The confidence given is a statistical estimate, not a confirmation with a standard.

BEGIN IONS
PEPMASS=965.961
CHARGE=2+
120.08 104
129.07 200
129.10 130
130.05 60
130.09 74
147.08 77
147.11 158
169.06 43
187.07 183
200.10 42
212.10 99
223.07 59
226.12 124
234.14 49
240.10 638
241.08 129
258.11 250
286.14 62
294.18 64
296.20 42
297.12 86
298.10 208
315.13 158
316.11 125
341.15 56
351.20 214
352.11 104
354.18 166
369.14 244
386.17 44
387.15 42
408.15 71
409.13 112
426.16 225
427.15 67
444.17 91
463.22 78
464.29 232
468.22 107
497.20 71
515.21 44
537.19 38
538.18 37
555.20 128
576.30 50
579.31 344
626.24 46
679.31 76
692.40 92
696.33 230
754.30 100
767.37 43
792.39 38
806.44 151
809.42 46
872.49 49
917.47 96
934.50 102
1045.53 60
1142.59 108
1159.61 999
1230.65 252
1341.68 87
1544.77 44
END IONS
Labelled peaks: 120.08 is imm. F; 129.10 is y(1)-H2O; 130.09 is y(1)-NH3; 147.11 is y(1); 169.06 is EG-H2O internal; 187.07 is EG internal; 200.10 is QA internal; 226.12 is PQ internal; 240.10 is b(2)-H2O; 241.08 is b(2)-NH3; 258.11 is b(2); 286.14 is DLG internal; 294.18 is y(2); 297.12 is QEG-H2O internal; 298.10 is EGE-H2O internal; 315.13 is QEG internal; 316.11 is EGE internal; 351.20 is y(3); 354.18 is PQQ internal; 369.14 is b(3)-H2O; 386.17 is GEQA internal; 387.15 is b(3); 426.16 is b(4)-H2O; 427.15 is b(4)-NH3; 444.17 is b(4); 464.29 is y(4); 468.22 is PQQN internal; 555.20 is b(5)-H2O; 579.31 is y(5); 692.40 is y(6); 696.33 is PQQNLD internal; 754.30 is b(7)-H2O; 806.44 is y(7); 917.47 is y(8)-NH3; 934.50 is y(8); 1045.53 is y(9)-NH3; 1142.59 is y(10)-NH3; 1159.61 is y(10); 1230.65 is y(11); 1341.68 is y(12)-NH3; 1544.77 is y(14)
Candidate: EQEGEQAPQQNLDLGFK
Estimated probability: 99%
Chemical formula: C82H127N23O31
Observed mass: 1929.907 Da
Residues the ladder does not order: E1-Q2, E5-Q6, P8-Q9

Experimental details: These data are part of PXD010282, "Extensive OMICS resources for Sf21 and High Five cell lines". Species listed for the study: Spodoptera frugiperda and Trichoplusia ni. Experimental condition: strain: Sf21; material: cells; extract: tryptic peptides, high pH reversed-phase prefractionated; method: MaxQuant Andromeda peak list, HCD FTMS. Digest: trypsin. These are deconvoluted peaks, so an ion of higher charge, the precursor included, can appear at its 1+ m/z.